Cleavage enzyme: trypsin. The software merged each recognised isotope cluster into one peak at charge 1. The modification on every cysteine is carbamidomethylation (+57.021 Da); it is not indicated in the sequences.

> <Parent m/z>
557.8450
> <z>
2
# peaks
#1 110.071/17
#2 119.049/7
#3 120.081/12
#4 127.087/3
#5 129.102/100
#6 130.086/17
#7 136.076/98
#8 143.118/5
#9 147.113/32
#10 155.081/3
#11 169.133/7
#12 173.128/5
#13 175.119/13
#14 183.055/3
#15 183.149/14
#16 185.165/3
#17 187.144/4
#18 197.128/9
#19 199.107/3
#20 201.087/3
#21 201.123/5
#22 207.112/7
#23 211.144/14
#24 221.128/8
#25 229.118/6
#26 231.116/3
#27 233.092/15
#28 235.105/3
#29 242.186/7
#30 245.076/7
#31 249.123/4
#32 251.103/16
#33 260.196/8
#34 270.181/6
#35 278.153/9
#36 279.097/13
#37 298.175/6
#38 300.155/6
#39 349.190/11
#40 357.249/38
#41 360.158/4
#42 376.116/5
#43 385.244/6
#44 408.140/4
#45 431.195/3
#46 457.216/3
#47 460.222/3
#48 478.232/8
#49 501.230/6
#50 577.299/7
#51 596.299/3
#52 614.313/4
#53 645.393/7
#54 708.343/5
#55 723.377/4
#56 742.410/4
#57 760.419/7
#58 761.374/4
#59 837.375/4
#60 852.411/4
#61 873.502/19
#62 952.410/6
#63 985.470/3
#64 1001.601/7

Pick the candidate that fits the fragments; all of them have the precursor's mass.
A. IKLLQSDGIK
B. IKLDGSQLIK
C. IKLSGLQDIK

B, sequence IKLDGSQLIK.

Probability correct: 99%
Peak annotations:
- y1-18, 129.102
- y1-17, 130.086
- y1, 147.113
- b2, 242.186
- y2, 260.196
- y6, 645.393
- b7, 742.410
- y7, 760.419
- y8, 873.502
- y9, 1001.601